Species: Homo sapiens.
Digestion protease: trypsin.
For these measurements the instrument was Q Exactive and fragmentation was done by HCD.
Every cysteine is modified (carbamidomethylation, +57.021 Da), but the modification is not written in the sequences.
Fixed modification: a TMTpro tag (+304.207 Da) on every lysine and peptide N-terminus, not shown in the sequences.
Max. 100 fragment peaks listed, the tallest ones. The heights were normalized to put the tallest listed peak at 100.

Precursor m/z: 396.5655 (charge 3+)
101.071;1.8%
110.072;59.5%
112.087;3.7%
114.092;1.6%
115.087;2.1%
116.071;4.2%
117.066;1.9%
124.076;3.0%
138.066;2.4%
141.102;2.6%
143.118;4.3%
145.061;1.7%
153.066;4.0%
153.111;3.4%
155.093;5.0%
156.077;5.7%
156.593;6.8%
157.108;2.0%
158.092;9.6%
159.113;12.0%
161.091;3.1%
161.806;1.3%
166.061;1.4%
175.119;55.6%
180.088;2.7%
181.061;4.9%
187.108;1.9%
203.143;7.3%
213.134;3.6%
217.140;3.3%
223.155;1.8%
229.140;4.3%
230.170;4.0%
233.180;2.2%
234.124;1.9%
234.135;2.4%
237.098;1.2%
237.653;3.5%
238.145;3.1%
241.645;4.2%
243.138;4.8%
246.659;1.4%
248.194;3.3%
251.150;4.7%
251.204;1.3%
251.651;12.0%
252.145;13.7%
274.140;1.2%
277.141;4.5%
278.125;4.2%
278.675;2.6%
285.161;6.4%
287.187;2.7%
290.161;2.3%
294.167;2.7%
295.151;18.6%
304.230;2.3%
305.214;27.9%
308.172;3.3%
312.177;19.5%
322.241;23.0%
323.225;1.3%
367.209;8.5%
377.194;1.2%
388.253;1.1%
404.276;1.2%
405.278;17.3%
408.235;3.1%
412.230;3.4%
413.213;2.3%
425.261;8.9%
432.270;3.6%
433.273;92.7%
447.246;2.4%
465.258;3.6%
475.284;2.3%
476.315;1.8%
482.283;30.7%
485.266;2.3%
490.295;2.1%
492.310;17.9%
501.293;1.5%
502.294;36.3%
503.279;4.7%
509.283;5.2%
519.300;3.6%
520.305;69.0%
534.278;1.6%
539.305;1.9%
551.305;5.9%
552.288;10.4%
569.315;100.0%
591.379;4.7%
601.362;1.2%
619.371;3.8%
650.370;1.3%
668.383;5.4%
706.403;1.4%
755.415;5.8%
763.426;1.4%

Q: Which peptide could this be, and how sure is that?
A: QSVSGLHR
Chance of being right: 99%

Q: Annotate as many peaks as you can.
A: {"immonium Q": 101.071, "immonium H": 110.072, "immonium R-NH3": 112.087, "int SG-CO": 117.066, "int SG": 145.061, "y2 2+": 156.593, "y1-H2O": 157.108, "y1-NH3": 158.092, "int SV-CO": 159.113, "y1": 175.119, "int SV": 187.108, "y3 2+": 213.134, "int LH-CO": 223.155, "y4 2+": 241.645, "int LH": 251.150, "int SVS": 274.140, "y5 2+": 285.161, "y2-H2O": 294.167, "y2-NH3": 295.151, "intact tag": 305.214, "int GLH": 308.172, "y2": 312.177, "a1": 405.278, "y3-NH3": 408.235, "y3": 425.261, "b1": 433.273, "y4-NH3": 465.258, "y4": 482.283, "a2": 492.310, "b2-H2O": 502.294, "b2-NH3": 503.279, "b2": 520.305, "y5-H2O": 551.305, "y5-NH3": 552.288, "y5": 569.315, "a3": 591.379, "b3-H2O": 601.362, "b3": 619.371, "y6-H2O": 650.370, "y6": 668.383, "b4": 706.403, "y7": 755.415, "b5": 763.426}